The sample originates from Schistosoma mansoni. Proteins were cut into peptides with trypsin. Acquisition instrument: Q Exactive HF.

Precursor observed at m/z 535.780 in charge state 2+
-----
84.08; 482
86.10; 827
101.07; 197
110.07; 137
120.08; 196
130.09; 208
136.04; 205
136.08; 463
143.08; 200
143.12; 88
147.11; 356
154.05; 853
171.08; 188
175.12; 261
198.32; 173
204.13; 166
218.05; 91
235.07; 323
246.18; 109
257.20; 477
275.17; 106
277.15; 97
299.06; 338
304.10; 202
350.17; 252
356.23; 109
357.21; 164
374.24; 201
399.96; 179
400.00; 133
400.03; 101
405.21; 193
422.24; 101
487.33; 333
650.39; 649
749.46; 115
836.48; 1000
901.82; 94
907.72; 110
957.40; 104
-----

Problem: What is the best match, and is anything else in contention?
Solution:
1) SM(+15.99)SVYLQVK | very strong, 99%

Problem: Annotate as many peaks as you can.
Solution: 84.08 (immonium K-NH3), 86.10 (immonium L/I), 101.07 (immonium Q), 130.09 (y1-NH3), 136.08 (immonium Y), 147.11 (y1), 171.08 (b2-CH4SO), 235.07 (b2), 246.18 (y2), 277.15 (internal YL), 304.10 (b3-H2O), 350.17 (internal SVY), 356.23 (y3-H2O), 357.21 (y3-NH3), 374.24 (y3), 405.21 (internal YLQ), 487.33 (y4), 650.39 (y5), 749.46 (y6), 836.48 (y7)

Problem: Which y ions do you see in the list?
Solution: y1, y2, y3, y4, y5, y6 and y7.

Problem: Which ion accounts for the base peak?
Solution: Ion: y7. m/z: 836.48. Corresponds to the last 7 residues (SVYLQVK), charge 1+.

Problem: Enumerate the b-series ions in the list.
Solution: b2.

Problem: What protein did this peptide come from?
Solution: Calcium-transporting ATPase (A0A5K4EN06), residues 493 to 501 (other genes whose proteins hold it: 2).